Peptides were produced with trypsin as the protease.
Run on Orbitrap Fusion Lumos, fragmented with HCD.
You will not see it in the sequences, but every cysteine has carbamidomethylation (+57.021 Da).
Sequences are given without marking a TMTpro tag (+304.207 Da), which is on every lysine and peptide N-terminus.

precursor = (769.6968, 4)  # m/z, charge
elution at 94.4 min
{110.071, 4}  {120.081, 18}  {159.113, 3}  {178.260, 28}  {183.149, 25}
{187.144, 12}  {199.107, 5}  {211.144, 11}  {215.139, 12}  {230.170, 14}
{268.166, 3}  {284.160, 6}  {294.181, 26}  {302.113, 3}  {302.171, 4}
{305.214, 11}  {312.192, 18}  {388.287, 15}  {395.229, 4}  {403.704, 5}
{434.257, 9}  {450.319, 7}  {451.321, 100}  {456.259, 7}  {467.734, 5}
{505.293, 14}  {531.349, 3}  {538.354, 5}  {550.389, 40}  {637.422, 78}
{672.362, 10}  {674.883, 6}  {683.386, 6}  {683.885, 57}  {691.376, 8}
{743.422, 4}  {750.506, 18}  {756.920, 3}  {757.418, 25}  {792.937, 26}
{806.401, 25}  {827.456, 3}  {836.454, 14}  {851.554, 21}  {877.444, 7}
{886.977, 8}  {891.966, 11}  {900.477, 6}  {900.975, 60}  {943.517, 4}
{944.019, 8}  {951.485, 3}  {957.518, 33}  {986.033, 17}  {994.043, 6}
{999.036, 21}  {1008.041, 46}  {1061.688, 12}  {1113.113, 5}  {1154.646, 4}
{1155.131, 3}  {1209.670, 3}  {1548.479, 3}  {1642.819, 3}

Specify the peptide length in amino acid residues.
It has 20 residues.

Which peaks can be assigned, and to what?
120.081 [F immonium], 183.149 [internal PI-CO], 187.144 [internal IT-CO], 199.107 [internal TP], 211.144 [internal PI], 215.139 [internal IT], 284.160 [internal TIS-H2O], 294.181 [internal ITP-H2O], 302.113 [internal WD], 302.171 [internal TIS], 305.214 [whole tag], 312.192 [internal ITP], 434.257 [b1], 451.321 [y1], 505.293 [b2], 531.349 [y7²⁺], 550.389 [y2], 637.422 [y3], 674.883 [b7-H2O²⁺], 683.885 [b7²⁺], 691.376 [b3], 750.506 [y4], 757.418 [b8²⁺], 792.937 [b9²⁺], 806.401 [b4], 827.456 [b10-H2O²⁺], 836.454 [b10²⁺], 851.554 [y5], 877.444 [b5], 891.966 [b11-H2O²⁺], 900.975 [b11²⁺], 957.518 [b12²⁺], 999.036 [b13-H2O²⁺], 1008.041 [b13²⁺], 1061.688 [y7], 1113.113 [b15²⁺], 1155.131 [b16-NH3²⁺]

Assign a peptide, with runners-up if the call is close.
EAWDAGKFASEITPITISVK, very high